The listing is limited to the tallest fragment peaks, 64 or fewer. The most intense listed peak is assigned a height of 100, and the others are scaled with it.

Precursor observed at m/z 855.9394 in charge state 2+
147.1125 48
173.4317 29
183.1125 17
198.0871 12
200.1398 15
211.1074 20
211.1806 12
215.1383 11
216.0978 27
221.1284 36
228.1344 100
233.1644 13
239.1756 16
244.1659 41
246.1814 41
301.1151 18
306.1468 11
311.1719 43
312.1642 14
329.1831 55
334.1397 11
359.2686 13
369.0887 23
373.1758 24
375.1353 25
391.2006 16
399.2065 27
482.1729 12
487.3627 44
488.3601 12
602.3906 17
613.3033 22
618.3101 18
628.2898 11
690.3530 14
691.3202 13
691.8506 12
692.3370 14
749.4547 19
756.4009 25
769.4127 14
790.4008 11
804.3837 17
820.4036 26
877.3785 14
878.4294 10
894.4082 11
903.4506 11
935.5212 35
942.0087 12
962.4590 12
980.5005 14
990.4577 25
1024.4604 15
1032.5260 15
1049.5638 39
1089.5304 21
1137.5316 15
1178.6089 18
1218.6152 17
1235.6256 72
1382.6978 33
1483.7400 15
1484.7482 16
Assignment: INTFGENGEFDKIVK (99%)
Modifications: none; Elemental formula: C77H119N19O25; Calculated monoisotopic mass: 1709.8625 Da; Intensity explained: 56%; Cleavages seen: 12 of 14; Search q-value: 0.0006; From protein: Tetratricopeptide repeat protein (HMPREF0397_0107, D5RA72); Organism: Fusobacterium nucleatum; Order not shown by the fragments: I1-N2, G8-E9
Explained peaks: 147.1125: y1+, 246.1814: y2+, 359.2686: y3+, 487.3627: y4+, 602.3906: y5+, 749.4547: y6+, 935.5212: y8+, 1049.5638: y9+, 1178.6089: y10+, 1235.6256: y11+, 618.3101: y11++, 1382.6978: y12+, 691.8506: y12++, 1483.7400: y13+, 228.1344: b2+, 329.1831: b3+, 1032.5260: y9-NH3+, 1218.6152: y11-NH3+, 790.4008: y14-H2O++, 211.1074: b2-NH3+, 311.1719: b3-H2O+, 200.1398: a2+, 198.0871: int(NT-H2O), 216.0978: int(NT), 301.1151: int(GEN), 306.1468: int(TFG), 334.1397: int(FGE), 391.2006: int(FDK), 1484.7482: y13+ M+1

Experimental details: Source species: Fusobacterium nucleatum subsp. nucleatum ATCC 23726. Experimental condition: strain: ATCC 23726. Protease: trypsin. Instrument used: Orbitrap Fusion. Fragmentation used: HCD.